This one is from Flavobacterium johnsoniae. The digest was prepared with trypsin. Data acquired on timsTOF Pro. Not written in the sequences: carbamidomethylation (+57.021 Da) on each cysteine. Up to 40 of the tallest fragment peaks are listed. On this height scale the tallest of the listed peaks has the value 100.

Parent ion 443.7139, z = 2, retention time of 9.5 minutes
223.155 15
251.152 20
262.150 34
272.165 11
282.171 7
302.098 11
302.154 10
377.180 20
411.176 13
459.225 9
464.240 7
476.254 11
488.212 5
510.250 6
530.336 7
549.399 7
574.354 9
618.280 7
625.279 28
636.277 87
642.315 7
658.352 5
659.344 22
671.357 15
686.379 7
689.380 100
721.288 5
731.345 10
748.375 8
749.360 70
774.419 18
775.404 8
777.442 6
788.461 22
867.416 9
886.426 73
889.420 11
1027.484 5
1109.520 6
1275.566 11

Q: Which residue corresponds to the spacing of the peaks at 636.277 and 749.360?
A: The difference is 113.083, which corresponds to leucine or isoleucine (L/I), residue mass 113.084.

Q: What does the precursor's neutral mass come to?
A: M = (m/z − 1.00728) × 2 = 885.413 Da.

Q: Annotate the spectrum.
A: 262.150 y2 +SR | 377.180 y3 +N[Deamidated] | 476.254 y4 +V | 636.277 y5 +C | 749.360 y6 +L | 251.152 b2 +HL | 411.176 b3 +C | 510.250 b4 +V | 625.279 b5 +N[Deamidated] | 459.225 y4-NH3 | 731.345 y6-H2O | 223.155 a2 | 886.426 prec

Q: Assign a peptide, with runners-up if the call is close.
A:
- HLCVN[Deamidated]SR (99%)